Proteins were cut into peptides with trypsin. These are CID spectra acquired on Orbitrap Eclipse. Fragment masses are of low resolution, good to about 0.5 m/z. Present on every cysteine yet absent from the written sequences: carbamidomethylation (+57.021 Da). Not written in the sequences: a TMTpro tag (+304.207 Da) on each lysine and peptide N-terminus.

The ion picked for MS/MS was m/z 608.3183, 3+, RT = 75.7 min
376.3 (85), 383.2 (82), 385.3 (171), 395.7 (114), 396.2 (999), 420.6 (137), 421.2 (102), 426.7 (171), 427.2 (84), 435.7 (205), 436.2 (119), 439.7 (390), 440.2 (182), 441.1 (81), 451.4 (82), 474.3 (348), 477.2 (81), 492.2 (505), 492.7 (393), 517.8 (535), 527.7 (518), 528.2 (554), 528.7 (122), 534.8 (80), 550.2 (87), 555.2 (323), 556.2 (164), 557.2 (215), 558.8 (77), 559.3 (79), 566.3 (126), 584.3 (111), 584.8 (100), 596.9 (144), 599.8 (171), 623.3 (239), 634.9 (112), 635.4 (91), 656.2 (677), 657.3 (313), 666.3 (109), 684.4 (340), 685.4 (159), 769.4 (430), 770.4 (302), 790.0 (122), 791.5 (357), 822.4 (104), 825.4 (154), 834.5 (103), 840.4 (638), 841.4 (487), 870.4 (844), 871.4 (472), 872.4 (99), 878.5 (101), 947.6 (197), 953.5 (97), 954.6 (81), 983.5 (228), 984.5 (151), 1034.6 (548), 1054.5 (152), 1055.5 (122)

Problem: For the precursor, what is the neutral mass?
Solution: It comes to 1821.933 Da, via (m/z − 1.00728) × 3.

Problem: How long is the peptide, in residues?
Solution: 13 residues in total.

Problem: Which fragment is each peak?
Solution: 383.2: y3 | 440.2: y4 | 555.2: y5 | 769.4: y7 | 385.3: y7(2+) | 840.4: y8 | 420.6: y8(2+) | 953.5: y9 | 477.2: y9(2+) | 684.4: b3 | 870.4: b4 | 983.5: b5 | 1054.5: b6 | 528.2: b6(2+) | 584.3: b7(2+) | 634.9: b8(2+) | 656.2: y6 or a3 | 685.4: b3+i | 871.4: b4+i | 984.5: b5+i | 1055.5: b6+i

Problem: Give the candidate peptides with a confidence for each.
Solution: DYTWIALTDGHAR - near certain, 99%